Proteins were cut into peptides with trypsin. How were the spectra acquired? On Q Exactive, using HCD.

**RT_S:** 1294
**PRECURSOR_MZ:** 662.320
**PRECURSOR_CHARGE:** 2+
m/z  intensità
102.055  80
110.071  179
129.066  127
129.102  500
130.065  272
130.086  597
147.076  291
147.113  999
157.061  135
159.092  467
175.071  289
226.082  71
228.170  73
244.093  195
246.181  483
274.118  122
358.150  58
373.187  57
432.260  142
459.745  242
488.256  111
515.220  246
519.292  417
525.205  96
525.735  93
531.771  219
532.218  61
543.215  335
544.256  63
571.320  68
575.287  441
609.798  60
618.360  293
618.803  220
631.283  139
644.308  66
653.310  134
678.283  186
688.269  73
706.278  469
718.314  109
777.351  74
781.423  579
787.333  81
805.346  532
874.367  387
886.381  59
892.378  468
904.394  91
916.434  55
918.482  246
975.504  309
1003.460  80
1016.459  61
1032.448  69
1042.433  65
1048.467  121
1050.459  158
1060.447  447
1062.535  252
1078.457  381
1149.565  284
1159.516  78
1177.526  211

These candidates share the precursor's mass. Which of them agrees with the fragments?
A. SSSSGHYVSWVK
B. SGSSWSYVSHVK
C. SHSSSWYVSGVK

Answer: A
Ion matches (b and y): 22 for A, 5 for B and 5 for C.

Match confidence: high
Assignments: 110.071 H immonium, 129.102 y1-H2O, 130.086 y1-NH3, 147.076 a2, 147.113 y1, 157.061 b2-H2O, 159.092 W immonium, 175.071 b2, 228.170 y2-H2O, 244.093 b3-H2O, 246.181 y2, 274.118 internal SW, 358.150 internal GHY, 373.187 internal VSW, 432.260 y3, 459.745 y7(2+), 488.256 y8(2+), 515.220 a6, 519.292 y4, 525.205 b6-H2O, 531.771 y9(2+), 543.215 b6, 575.287 y10(2+), 609.798 y11-H2O(2+), 618.360 y5, 618.803 y11(2+), 653.310 prec-H2O(2+), 678.283 a7, 688.269 b7-H2O, 706.278 b7, 777.351 a8, 781.423 y6, 787.333 b8-H2O, 805.346 b8, 874.367 b9-H2O, 892.378 b9, 918.482 y7, 975.504 y8, 1050.459 a10, 1060.447 b10-H2O, 1062.535 y9, 1078.457 b10, 1149.565 y10, 1159.516 b11-H2O, 1177.526 b11